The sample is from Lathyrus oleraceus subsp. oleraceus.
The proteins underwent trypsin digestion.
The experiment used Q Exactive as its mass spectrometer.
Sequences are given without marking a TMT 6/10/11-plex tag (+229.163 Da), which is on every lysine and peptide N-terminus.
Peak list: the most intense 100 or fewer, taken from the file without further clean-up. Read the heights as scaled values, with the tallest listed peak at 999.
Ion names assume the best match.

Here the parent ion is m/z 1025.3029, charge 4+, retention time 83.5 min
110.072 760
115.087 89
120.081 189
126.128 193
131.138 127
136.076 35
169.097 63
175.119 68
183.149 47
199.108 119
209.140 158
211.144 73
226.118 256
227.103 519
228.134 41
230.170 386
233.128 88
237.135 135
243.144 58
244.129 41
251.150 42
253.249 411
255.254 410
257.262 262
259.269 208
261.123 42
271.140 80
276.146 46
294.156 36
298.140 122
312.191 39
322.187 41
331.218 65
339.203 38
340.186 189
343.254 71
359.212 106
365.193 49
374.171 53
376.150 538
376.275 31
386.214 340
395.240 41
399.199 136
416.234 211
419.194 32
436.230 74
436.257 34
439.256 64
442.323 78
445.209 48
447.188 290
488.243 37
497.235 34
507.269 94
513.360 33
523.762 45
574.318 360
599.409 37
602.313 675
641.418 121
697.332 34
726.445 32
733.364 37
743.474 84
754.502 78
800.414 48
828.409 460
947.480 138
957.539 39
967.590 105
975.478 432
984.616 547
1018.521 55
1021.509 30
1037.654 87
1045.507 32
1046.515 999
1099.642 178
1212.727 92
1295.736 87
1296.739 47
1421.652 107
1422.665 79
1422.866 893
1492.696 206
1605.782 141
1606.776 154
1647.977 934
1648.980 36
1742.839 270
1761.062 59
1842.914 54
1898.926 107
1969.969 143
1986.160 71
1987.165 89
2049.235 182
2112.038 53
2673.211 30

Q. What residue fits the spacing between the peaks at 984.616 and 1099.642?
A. The separation is 115.026, consistent with aspartate (D) at residue mass 115.027.

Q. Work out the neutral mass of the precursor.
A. Computed: 4097.182 Da. Method: (m/z − 1.00728) × 4.

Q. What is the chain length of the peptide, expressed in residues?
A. Its length is 34 residues.

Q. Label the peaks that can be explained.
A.
mz,ion
110.072,imm(H)
120.081,imm(F)
126.128,reporter ion
131.138,reporter ion
136.076,imm(Y)
169.097,int. AP
175.119,y1
183.149,int. IP-CO
199.108,int. PE-CO
209.140,int. HV-CO
211.144,int. IP
226.118,int. PQ
227.103,int. PE
228.134,int. VGA
230.170,intact tag
233.128,int. PY-CO
237.135,int. HV
251.150,int. IH
261.123,int. PY
271.140,int. GAAA
294.156,int. HVG
298.140,int. APE
322.187,int. AIH
331.218,a1
339.203,int. IPQ
340.186,int. PEI
359.212,b1
365.193,int. HVGA
374.171,int. PEF
376.150,int. PYD
386.214,y4
416.234,b2
436.257,int. IPQP
439.256,int. PLID
445.209,int. PEFA
447.188,int. APYD
574.318,a3
599.409,int. QLK
602.313,b3
697.332,int. PYDAIH
726.445,y5-NH3
743.474,y5
800.414,a5
828.409,b5
947.480,a6
967.590,y7-NH3
975.478,b6
984.616,y7
1018.521,a7
1046.515,b7
1099.642,y8
1212.727,y9
1421.652,b10
1422.665,b10 isotope
1422.866,y11
1492.696,b11
1605.782,b12
1606.776,b12 isotope
1647.977,y13
1648.980,y13 isotope
1742.839,b13
1761.062,y14
1898.926,b15
1969.969,b16
2112.038,b18

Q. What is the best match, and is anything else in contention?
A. EGWPEFAPYDAIHVGAAAPEIPQPLIDQLKPGGR
ID confidence: 0.99
Not ruled out: none found
Another precursor seems to contribute: LVAQIPEGGVLLLENVR (2+, m/z 1025.12): b2 442.323, b3 513.360, b4 641.418, b5 754.502, y12 1295.736